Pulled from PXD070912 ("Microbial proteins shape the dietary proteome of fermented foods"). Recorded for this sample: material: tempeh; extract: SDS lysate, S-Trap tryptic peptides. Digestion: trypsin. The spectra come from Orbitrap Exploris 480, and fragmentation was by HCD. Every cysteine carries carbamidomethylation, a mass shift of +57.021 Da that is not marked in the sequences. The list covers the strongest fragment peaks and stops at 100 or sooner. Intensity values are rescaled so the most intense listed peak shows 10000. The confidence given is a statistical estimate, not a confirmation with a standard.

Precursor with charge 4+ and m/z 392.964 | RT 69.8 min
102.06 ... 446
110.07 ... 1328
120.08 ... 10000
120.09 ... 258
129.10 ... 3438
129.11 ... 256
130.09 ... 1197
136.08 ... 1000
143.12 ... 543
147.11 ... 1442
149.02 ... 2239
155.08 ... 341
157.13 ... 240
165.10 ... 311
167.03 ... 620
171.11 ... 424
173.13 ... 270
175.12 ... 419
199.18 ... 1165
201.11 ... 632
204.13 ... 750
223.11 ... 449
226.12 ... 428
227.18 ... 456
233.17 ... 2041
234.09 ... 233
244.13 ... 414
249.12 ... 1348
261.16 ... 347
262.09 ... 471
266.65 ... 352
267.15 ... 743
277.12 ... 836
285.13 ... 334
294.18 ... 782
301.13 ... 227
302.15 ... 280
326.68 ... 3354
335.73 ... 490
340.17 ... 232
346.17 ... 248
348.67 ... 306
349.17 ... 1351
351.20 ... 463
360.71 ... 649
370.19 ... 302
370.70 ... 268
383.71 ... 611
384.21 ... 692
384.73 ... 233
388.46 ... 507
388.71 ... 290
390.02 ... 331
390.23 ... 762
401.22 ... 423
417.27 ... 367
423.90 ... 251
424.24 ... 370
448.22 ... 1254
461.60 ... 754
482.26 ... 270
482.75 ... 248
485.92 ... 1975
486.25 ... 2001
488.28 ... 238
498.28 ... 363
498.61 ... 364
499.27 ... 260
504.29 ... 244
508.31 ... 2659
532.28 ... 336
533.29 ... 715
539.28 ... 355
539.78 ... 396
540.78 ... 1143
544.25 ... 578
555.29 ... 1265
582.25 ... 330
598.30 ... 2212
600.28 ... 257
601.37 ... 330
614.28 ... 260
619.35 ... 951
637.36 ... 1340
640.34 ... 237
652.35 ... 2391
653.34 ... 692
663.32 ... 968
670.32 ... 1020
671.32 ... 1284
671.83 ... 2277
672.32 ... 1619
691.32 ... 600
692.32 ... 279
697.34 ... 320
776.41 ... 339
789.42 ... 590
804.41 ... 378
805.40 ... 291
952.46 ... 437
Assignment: ILFDKYHPGFFGK (prob. 99%)
Modifications: none
Calculated monoisotopic mass: 1567.8187 Da
Observed mass: 1567.827 Da
Order not shown by the fragments: none
Fragment matches:
110.07: imm(H)
120.08: imm(F)
129.10: y1-H2O
130.09: y1-NH3
136.08: imm(Y)
147.11: y1
155.08: internal PG
199.18: a2
204.13: y2
227.18: b2
233.17: internal LF-CO
244.13: internal DK
261.16: internal LF
301.13: internal YH
302.15: internal PGF
326.68: y6++
351.20: y3
388.46: parent-H2O++++
388.71: parent-H2O++++ 13C
448.22: y11+++
485.92: y12+++
486.25: y12+++ 13C
498.28: y4
499.27: b8-NH3++
540.78: y9++
544.25: internal DKYH
555.29: y5
598.30: y10++
652.35: y6
663.32: y11-NH3++
671.83: y11++
789.42: y7
952.46: y8